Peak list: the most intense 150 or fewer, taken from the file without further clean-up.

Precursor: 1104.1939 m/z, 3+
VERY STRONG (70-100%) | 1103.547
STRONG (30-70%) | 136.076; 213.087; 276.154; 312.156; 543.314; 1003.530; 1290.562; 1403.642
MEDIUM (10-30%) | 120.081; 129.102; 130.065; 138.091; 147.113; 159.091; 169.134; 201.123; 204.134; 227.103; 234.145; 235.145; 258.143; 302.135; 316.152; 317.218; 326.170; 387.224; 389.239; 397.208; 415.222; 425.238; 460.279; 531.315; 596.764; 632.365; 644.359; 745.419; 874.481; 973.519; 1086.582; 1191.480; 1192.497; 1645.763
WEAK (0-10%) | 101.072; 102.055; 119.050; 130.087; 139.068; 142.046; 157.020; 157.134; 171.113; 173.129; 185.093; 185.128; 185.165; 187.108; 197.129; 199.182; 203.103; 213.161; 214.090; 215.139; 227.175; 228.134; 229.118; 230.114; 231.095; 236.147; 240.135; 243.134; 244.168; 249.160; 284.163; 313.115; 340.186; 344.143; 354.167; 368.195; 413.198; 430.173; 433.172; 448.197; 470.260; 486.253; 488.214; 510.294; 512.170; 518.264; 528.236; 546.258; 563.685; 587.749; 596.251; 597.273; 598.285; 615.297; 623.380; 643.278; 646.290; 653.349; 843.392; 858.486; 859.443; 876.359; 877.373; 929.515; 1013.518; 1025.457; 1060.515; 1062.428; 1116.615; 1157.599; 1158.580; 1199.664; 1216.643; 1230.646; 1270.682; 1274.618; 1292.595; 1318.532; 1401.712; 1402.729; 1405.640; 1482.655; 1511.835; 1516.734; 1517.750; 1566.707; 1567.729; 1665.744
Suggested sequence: [Gln->pyro-Glu]-QRFEAM[Oxidation]NWEVLYVEDGNNIEELTAAIEK
Confidence: 0.99
Mods: cyclisation to pyroglutamate on the N-terminus and oxidation on M6 | Chemical formula: C146H220N36O50S | Mass error: +3.0 ppm | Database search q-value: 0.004 | Measured neutral mass: 3309.560 Da | Residues whose order the peaks leave open: Q1-A5, M6-N7, G16-N17, E21-L22
Labelled peaks: Q immonium at 101.07 | E immonium at 102.06 | F immonium at 120.08 | y1-H2O at 129.10 | y1-NH3 at 130.09 | Y immonium at 136.08 | y1 at 147.11 | W immonium at 159.09 | y2-H2O at 258.14 | y2 at 276.15 | int(VED) at 344.14 | y3 at 389.24 | int(ELTA) at 415.22 | b7-NH3^2 at 430.17 | y4 at 460.28 | y5 at 531.32 | b9^2 at 596.25 | b5 at 615.30 | y6 at 632.37 | y8 at 874.48 | b7 at 876.36 | y9 at 1003.53 | b8 at 1062.43 | y10 at 1116.62 | b9 at 1191.48 | y11 at 1230.65 | b10 at 1290.56 | y13 at 1401.71 | b11 at 1403.64 | y14 at 1516.73 | y14 iso1 at 1517.75 | b12 at 1566.71 | y15 at 1645.76 | b13 at 1665.74

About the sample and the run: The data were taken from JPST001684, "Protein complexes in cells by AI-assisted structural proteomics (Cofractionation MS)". Species: Bacillus subtilis subsp. subtilis str. 168. Recorded for this sample: strain: 168. The sample was digested using trypsin. These spectra were measured on Q Exactive.